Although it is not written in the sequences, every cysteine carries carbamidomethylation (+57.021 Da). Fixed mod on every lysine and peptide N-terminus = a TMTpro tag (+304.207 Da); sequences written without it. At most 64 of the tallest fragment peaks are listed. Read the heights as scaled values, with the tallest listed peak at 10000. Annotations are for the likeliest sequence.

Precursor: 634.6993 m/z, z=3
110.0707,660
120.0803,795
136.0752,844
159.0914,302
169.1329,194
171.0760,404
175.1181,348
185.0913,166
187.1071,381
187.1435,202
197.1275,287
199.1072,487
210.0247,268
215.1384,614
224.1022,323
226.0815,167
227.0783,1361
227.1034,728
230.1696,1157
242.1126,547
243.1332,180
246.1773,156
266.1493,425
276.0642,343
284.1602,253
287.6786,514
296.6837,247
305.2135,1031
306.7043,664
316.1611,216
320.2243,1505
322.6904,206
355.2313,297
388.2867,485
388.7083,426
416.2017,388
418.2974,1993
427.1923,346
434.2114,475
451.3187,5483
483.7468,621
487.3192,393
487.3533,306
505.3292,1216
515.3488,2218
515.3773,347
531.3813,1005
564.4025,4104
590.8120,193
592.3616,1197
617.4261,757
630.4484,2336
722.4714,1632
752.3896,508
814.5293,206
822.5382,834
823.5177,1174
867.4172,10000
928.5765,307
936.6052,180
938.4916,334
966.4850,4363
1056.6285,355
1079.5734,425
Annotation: 187.1435 -> internal-LT-CO | 197.1275 -> internal-LT-H2O | 215.1384 -> internal-LT | 276.0642 -> internal-CD | 305.2135 -> tag ion | 418.2974 -> b1 | 451.3187 -> y1 | 487.3192 -> b2-H2O | 505.3292 -> b2 | 564.4025 -> y2 | 592.3616 -> b3 | 617.4261 -> y3-H2O | 722.4714 -> y4 | 752.3896 -> b4 | 823.5177 -> y5 | 867.4172 -> b5 | 936.6052 -> y6 | 938.4916 -> a6 | 966.4850 -> b6 | 1079.5734 -> b7
Match: LSSCDVLTSAIK
Assignment confidence: almost certain
Molecular formula: C70[13C]14H146N16[15N]4O26S; Precursor mass error: -1.5 ppm; Intensity explained: 60%; Bonds covered: 10 of 11; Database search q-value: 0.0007; Neutral mass: 1901.076 Da; Order not shown by the fragments: S9-A10

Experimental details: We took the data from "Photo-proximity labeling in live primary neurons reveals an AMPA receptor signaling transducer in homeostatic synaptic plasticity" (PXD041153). Source species: Rattus norvegicus. Sample conditions: material: primary neurons. Protease for the digest: trypsin. Instrument used: Orbitrap Exploris 480. Peaks come from MaxQuant's processed lists, in which most multiply charged fragments are given as 1+.